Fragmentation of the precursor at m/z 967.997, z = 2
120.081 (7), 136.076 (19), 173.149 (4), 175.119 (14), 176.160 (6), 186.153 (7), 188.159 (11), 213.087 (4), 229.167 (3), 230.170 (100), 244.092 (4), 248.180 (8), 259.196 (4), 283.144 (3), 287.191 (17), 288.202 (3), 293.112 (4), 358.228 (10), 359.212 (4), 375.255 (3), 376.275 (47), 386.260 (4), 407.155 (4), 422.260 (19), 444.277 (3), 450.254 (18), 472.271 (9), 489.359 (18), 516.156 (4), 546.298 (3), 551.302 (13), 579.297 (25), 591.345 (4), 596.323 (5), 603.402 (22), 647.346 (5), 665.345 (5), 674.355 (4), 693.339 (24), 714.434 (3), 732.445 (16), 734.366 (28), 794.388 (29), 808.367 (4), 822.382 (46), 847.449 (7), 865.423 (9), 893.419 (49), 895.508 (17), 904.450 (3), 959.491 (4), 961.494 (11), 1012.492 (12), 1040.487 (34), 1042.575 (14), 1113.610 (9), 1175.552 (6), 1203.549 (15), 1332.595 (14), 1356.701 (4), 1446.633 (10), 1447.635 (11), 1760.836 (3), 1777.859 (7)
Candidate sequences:
  (tmt)-GYENEAFYENIK(tmt) 99%
Calculated monoisotopic mass: 1933.9827 Da
Matched intensity: 81%
Species: Drosophila melanogaster
Precursor neutral mass: 1933.979 Da
Residues whose order the peaks leave open: none
Identified fragments:
immonium F	120.081
immonium Y	136.076
whole tag	230.170
internal EN	244.092
a1	259.196
b1	287.191
internal YE	293.112
y1	376.275
internal YEN	407.155
a2	422.260
b2	450.254
y2	489.359
a3	551.302
b3	579.297
y3	603.402
a4	665.345
b4	693.339
y4-H2O	714.434
y4	732.445
y10-H2O 2+	734.366
a5	794.388
b5	822.382
a6	865.423
b6	893.419
y5	895.508
precursor-NH3 2+	959.491
a7	1012.492
b7	1040.487
y6	1042.575
y7	1113.610
a8	1175.552
b8	1203.549
b9	1332.595
y9	1356.701
b10	1446.633
b10 iso1	1447.635

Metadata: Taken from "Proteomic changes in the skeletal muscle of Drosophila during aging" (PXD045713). Sample organism: Drosophila melanogaster. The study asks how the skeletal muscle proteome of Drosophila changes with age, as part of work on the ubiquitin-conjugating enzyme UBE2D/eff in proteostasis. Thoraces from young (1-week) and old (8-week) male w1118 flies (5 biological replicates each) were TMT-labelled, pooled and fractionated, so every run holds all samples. Thoraces (50 per sample) homogenised in 8 M urea, LysC/trypsin digestion, TMT 10-plex labelling, pooled, basic pH reverse-phase fractionation, acidic pH C18 nanoLC-MS/MS on Orbitrap Fusion, data-dependent HCD. Recorded for this sample: run type: fraction series; strain: w1118; material: thorax (skeletal muscle), male; mixed conditions: age 1 week and 8 weeks; fraction: 9. Digestion enzyme: trypsin. Spectra from Orbitrap Fusion, fragmentation method HCD.